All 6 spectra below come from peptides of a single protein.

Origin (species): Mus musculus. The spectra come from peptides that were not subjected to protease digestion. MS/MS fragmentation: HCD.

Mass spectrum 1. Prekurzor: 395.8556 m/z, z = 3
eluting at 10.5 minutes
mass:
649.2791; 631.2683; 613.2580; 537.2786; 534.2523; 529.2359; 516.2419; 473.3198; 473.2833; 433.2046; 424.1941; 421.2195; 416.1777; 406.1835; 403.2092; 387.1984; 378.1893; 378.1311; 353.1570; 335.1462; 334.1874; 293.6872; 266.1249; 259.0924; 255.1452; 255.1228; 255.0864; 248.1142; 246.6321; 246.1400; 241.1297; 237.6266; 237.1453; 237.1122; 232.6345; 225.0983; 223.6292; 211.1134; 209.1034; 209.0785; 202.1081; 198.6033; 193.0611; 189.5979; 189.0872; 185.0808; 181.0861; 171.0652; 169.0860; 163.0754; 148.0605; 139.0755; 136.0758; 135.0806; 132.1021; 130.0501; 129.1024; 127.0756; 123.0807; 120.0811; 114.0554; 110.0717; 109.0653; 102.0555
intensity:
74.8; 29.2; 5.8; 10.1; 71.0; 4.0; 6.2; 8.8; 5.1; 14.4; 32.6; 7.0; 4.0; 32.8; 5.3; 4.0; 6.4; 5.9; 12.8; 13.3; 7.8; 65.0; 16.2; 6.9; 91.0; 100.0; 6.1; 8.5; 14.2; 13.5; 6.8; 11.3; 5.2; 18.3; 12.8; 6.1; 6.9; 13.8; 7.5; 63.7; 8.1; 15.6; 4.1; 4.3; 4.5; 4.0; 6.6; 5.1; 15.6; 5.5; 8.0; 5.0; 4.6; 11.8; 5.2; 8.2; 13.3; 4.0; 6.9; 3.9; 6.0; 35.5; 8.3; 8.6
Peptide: GAHSALDTREE (confidence 0.99)
Annotated peaks:
y5 649.28
y4 534.25
imm(H) 110.07
b5-H2O 406.18
b5 424.19
y5-H2O 631.27
b3 266.12
y3 433.20
b4-H2O 335.15
b4 353.16
b6 537.28
imm(E) 102.06
b3-H2O 248.11
y1-H2O 130.05
y1 148.06
y2-H2O 259.09
y4-H2O 516.24
int. TRE 387.20
y3-NH3 416.18

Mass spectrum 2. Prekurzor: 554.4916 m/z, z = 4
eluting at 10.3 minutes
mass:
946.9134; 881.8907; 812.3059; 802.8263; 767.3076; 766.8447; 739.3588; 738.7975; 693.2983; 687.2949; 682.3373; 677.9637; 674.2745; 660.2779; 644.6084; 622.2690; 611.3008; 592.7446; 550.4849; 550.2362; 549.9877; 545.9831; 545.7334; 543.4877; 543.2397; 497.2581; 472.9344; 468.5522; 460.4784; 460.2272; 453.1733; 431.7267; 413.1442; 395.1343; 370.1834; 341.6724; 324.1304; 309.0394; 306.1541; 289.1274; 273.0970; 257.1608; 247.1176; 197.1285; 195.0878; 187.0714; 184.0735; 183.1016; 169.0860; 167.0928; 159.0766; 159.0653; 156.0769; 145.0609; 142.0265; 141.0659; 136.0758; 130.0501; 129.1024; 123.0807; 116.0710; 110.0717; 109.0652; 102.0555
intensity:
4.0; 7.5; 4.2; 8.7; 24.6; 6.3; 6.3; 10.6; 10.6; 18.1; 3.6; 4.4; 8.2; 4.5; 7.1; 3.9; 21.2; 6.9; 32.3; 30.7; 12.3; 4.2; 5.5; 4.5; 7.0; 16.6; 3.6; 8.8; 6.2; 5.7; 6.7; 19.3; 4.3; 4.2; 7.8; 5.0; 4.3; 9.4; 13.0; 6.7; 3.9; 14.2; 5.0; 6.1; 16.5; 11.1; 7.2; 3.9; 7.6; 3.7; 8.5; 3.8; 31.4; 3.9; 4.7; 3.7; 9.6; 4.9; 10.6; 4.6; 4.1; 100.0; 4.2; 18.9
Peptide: HGEETEEERSYEGANGRQH (confidence 0.99)
Annotated peaks:
imm(H) 110.07
precursor-NH3++++ iso1 550.48
y1 156.08
precursor-NH3++++ 550.24
b13++ 767.31
y5 611.30
imm(E) 102.06
b18+++ 687.29
y4 497.26
b2 195.09
y5++ 306.15
precursor-H2O++++ 549.99
int. GE 187.07
y18+++ 693.30
b12++ 738.80
imm(Y) 136.08
y12+++ 468.55
b14++ 802.83
int. GE-CO 159.08
b11++ 674.27
y7++ 370.18
y15++ 881.89
b17+++ 644.61
b10++ 592.74
b4 453.17
y7 739.36
y13++ 766.84
y6++ 341.67
b3 324.13
b7 812.31
a2 167.09
y6 682.34

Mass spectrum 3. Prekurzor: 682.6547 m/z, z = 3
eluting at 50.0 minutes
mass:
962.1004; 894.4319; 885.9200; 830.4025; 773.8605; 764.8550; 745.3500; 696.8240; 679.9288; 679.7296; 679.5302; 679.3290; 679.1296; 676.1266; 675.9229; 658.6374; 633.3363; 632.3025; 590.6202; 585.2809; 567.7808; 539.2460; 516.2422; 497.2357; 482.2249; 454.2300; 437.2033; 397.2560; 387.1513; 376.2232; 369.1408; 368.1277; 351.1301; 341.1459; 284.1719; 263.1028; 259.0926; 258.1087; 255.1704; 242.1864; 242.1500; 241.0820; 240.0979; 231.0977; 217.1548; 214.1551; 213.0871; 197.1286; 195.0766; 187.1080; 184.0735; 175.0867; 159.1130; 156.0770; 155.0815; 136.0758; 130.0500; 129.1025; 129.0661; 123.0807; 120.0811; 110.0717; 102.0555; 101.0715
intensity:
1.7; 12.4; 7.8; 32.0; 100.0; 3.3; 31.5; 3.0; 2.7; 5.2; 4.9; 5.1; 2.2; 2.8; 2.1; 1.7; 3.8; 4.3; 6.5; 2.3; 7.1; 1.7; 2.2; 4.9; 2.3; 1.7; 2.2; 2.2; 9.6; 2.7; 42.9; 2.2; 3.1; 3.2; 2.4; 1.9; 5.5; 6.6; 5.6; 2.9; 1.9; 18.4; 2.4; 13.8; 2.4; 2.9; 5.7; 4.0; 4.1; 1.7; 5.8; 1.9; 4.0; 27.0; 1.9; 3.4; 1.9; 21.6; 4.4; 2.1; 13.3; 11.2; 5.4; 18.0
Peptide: EEQLGPEESREEVRFPD (confidence 0.99)
Annotated peaks:
y13++ 773.86
b3-H2O 369.14
y14++ 830.40
y12++ 745.35
b2-H2O 241.08
imm(Q) 101.07
y2 231.10
imm(F) 120.08
y15++ 894.43
b3 387.15
y15-NH3++ 885.92
y9++ 567.78
int. EQ 258.11
y2-H2O 213.09
b2 259.09
a1 102.06
y10++ 632.30
y5 633.34
y13-H2O++ 764.86
y11++ 696.82
int. QL-CO 214.16
int. EQ-H2O 240.10
b4-H2O 482.22
int. QL 242.15
int. GP 155.08
b5-H2O 539.25

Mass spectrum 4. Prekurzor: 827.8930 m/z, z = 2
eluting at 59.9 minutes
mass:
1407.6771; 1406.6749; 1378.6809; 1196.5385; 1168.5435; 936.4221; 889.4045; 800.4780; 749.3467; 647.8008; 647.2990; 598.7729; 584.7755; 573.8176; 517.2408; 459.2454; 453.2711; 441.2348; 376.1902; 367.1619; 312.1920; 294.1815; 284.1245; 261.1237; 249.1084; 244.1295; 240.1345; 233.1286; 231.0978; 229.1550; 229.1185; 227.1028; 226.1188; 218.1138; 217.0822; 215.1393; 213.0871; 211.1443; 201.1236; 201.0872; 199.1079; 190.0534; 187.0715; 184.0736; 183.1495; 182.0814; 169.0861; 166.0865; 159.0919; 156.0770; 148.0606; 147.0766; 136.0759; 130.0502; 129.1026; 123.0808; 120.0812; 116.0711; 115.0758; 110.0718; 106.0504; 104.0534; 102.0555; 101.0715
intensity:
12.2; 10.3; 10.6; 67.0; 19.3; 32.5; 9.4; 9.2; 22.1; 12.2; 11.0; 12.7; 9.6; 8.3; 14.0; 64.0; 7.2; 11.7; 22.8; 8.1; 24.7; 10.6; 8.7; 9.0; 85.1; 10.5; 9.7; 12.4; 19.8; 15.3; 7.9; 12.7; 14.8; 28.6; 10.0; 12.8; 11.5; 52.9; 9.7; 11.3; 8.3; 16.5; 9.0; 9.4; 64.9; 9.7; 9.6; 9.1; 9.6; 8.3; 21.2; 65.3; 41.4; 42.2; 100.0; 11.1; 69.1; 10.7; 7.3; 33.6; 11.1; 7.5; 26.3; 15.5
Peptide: FPDRQYEPYPITE (confidence 0.99)
Annotated peaks:
y2 249.11
imm(F) 120.08
b9 1196.54
y4 459.25
y1-H2O 130.05
imm(Y) 136.08
b7 936.42
imm(E) 102.06
int. PIT 312.19
y1 148.06
y2-H2O 231.10
a9 1168.54
imm(Q) 101.07
b8++ 517.24
b9++ 598.77
b10++ iso1 647.80
b11 iso1 1407.68
y4-H2O 441.23
b10++ 647.30
a11 1378.68
int. PIT-H2O 294.18
b11 1406.67

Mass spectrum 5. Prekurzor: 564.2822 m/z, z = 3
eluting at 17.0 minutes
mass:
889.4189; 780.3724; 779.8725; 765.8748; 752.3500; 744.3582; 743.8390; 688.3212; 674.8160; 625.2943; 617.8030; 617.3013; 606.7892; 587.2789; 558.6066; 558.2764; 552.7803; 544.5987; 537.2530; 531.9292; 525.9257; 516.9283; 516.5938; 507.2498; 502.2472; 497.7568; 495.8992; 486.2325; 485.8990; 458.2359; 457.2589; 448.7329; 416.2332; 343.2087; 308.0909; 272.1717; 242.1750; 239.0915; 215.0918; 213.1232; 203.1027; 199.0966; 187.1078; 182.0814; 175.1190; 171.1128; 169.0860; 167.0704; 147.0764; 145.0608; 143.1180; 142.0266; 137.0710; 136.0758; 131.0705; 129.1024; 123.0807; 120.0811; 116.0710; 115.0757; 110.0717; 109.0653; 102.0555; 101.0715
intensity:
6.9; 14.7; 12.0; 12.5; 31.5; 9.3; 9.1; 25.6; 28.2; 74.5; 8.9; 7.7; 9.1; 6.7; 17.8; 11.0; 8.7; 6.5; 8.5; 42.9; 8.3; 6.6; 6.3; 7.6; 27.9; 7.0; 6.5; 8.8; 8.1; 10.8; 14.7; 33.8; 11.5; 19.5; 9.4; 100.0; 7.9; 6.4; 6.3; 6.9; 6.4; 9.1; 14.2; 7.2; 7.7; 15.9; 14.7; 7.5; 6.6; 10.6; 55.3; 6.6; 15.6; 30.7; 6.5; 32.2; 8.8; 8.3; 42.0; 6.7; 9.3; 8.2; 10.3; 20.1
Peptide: GLQYRGRGSEEDRAP (confidence 0.99)
Annotated peaks:
a2 143.12
y1 116.07
y13-NH3++ 752.35
imm(Y) 136.08
b12++ 674.82
y12-NH3++ 688.32
imm(Q) 101.07
y3 343.21
precursor-NH3+++ 558.61
b2 171.11
b14-NH3++ iso1 780.37
y2 187.11
b14-NH3++ 779.87
b7++ 416.23
precursor-H2O+++ 558.28
y4 458.24
imm(E) 102.06
b13-NH3++ 744.36
y11-NH3++ 606.79
b11++ iso1 617.80
b10++ 552.78
y10++ 537.25
b11++ 617.30
y5 587.28

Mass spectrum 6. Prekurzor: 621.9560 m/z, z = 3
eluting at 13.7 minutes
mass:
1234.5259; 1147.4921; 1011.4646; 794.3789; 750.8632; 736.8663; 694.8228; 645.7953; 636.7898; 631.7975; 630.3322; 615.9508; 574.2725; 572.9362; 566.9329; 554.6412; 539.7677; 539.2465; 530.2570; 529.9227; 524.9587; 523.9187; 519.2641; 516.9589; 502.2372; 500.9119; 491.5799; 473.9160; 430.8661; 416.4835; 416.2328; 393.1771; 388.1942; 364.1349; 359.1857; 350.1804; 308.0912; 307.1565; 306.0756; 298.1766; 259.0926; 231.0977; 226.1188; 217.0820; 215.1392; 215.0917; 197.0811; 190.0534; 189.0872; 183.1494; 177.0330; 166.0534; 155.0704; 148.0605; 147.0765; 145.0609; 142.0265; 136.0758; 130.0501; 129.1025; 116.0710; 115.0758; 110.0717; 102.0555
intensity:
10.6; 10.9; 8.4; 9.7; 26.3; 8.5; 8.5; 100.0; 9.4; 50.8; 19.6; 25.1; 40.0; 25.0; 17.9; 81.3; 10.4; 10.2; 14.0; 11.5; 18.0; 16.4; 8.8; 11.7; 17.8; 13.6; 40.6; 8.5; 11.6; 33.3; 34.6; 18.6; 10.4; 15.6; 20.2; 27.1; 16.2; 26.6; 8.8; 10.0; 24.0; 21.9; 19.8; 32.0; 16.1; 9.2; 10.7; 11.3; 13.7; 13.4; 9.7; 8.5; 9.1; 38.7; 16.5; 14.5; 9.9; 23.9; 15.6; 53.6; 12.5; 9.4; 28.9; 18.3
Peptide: RSGSNKSSYEGHPLSEE (confidence 0.99)
Annotated peaks:
b12++ 645.80
y5 574.27
y1 148.06
imm(H) 110.07
b7-H2O++ 350.18
b6-NH3++ 307.16
b14++ 750.86
precursor-H2O+++ 615.95
y2-H2O 259.09
imm(Y) 136.08
b7++ 359.19
b6 630.33
imm(E) 102.06
b5 502.24
y1-H2O 130.05
y3 364.13
y10 1147.49
y11 1234.53
b4 388.19
int. PLS 298.18
b15++ 794.38
b12-H2O++ 636.79

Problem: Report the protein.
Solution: Secretogranin-1 (Chgb, P16014).

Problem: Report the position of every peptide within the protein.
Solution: RSGSNKSSYEGHPLSEE (294-310), GLQYRGRGSEEDRAP (357-371), HGEETEEERSYEGANGRQH (399-417), GAHSALDTREE (425-435), EEQLGPEESREEVRFPD (485-501), FPDRQYEPYPITE (499-511).

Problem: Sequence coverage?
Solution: Covered: 89 of 677 residues = 13%.